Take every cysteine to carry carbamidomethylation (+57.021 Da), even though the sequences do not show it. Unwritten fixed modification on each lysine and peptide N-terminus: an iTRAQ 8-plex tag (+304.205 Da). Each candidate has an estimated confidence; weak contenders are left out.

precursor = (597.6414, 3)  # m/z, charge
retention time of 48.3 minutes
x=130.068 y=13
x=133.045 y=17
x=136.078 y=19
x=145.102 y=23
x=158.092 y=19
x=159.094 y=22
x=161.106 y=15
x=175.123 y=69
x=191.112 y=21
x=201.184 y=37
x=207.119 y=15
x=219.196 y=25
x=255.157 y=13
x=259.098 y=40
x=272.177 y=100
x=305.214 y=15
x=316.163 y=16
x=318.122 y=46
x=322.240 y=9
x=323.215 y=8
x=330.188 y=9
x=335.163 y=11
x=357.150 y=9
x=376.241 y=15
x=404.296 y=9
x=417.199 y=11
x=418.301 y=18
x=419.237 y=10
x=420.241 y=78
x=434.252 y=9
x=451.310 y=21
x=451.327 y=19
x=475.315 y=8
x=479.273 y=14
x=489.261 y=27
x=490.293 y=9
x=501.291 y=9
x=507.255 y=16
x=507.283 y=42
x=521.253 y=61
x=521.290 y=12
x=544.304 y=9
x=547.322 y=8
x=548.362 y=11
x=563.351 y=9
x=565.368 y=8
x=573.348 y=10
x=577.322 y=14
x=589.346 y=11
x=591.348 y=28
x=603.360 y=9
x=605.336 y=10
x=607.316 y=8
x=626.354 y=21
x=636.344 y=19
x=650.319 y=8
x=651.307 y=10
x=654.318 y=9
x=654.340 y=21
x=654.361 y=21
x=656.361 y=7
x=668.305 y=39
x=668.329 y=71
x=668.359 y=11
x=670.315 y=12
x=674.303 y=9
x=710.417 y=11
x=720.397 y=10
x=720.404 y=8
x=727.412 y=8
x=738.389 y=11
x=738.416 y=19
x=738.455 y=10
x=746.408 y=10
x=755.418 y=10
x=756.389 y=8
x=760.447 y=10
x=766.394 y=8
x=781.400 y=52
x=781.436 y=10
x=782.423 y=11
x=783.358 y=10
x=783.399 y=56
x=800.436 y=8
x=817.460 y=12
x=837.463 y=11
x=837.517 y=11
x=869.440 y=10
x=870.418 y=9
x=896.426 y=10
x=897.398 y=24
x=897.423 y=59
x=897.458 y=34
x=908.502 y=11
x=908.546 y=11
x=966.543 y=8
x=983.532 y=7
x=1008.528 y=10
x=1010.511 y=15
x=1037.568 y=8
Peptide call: DSFENLLFSVCR
Reliability: 99%
Monoisotopic mass: 1789.8976 Da | Precursor mass error: +2.7 ppm | Matched intensity: 29% | Stretches of unproven order: S2-F3, S9-R12
Explained peaks: 420.241 b1+; 668.329 y5+; 521.253 y4+; 897.423 b5+; 781.400 y6+; 318.122 y2-NH3+; 489.261 b2-H2O+; 626.354 a3+; 654.340 b3+; 158.092 y1-NH3+; 133.045 C(cam) immonium; 1010.511 b6+; 305.214 whole tag; 479.273 a2+; 417.199 y3-NH3+; 1008.528 y8+; 650.319 y5-H2O+

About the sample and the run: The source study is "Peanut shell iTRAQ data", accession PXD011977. The sample under study is from Arachis hypogaea. The sample: run type: fraction series; material: shell; extract: high-pH reversed-phase peptide fraction; itraq channels: mixed treatment conditions. The proteins underwent trypsin digestion. Mass spectrometer used: TripleTOF 5600.